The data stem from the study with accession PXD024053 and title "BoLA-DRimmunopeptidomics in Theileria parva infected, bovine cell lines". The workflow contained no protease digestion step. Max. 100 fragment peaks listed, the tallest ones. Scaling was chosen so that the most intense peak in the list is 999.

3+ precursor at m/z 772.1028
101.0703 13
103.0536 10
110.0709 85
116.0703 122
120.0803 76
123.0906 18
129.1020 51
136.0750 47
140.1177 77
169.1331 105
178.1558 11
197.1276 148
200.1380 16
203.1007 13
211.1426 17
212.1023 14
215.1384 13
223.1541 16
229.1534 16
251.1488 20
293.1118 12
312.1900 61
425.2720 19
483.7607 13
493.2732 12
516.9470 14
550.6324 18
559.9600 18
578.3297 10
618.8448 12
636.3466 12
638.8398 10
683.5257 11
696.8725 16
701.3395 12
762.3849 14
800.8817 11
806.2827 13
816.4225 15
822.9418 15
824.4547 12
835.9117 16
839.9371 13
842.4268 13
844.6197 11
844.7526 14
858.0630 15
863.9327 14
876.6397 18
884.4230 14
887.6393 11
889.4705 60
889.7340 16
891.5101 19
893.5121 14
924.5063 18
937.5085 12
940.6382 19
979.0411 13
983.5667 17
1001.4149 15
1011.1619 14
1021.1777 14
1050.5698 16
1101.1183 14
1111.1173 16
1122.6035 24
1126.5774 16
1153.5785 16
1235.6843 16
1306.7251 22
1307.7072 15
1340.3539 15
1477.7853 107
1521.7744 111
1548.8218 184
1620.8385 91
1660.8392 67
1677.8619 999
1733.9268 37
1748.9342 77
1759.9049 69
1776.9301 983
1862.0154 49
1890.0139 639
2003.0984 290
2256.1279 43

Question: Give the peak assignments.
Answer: y1 +P = 116.0703 | y2 +V = 215.1384 | y3 +P = 312.1900 | y4 +L = 425.2720 | y13 = 1307.7072 | b10 = 1122.6035 | b11 +L = 1235.6843 | b12 +A = 1306.7251 | b14 +GN = 1477.7853 | b15 +A = 1548.8218 | b16 +E = 1677.8619 | b17 +V = 1776.9301 | b18 +I = 1890.0139 | b19 +L = 2003.0984 | b20++ +P = 1050.5698 | y2-H2O = 197.1276 | b16-NH3 = 1660.8392 | b17-NH3 = 1759.9049 | a2 = 129.1020 | a17 = 1748.9342 | a18 = 1862.0154 | internal PL = 211.1426 | internal HI-CO = 223.1541 | internal HI = 251.1488 | imm(H) = 110.0709 | imm(Y) = 136.0750

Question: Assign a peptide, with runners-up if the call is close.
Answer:
1. GVPLYRHIADLAGNAEVILPVP [0.99]

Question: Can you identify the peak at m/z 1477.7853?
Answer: m/z 1477.7853 is labelled b14, which refers to the first 14 residues (GVPLYRHIADLAGN), charge 1+.